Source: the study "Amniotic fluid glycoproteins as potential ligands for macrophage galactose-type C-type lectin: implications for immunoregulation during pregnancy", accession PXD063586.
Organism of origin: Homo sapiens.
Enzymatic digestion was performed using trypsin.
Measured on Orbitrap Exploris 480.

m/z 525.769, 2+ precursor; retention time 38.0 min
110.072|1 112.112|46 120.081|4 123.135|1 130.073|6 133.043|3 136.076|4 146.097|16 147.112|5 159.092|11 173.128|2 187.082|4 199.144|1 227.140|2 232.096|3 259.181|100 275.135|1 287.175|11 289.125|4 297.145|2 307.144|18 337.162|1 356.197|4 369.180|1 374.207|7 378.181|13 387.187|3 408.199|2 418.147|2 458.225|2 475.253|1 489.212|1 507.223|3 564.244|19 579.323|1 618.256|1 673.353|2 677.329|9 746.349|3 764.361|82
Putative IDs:
* [Delta:H(2)C(2)]-FISLGEAC[Carbamidomethyl]K (prob. 85%)
* none of these (prob. 15%)
Mods: an acetaldehyde adduct on the N-terminus and carbamidomethylation on C8; Theoretical neutral mass: 1049.5216 Da; Matched intensity: 75%; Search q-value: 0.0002; Protein match: Complement C3 (C3, P01024); Organism: Homo sapiens; Precursor neutral mass: 1049.523 Da; Residues the ladder does not order: F1-I2
Explained peaks: a2 at 259.18; y7 at 764.36; y5 at 564.24; y2 at 307.14; a1 at 146.10; y3 at 378.18; b2 at 287.18; y6 at 677.33; b3 at 374.21; y1 at 147.11; Imm-F at 120.08; b3-H2O at 356.20; y4 at 507.22; int. SLGE at 387.19; y7-H2O at 746.35; Imm-C(cam) at 133.04; b6 at 673.35; y4-H2O at 489.21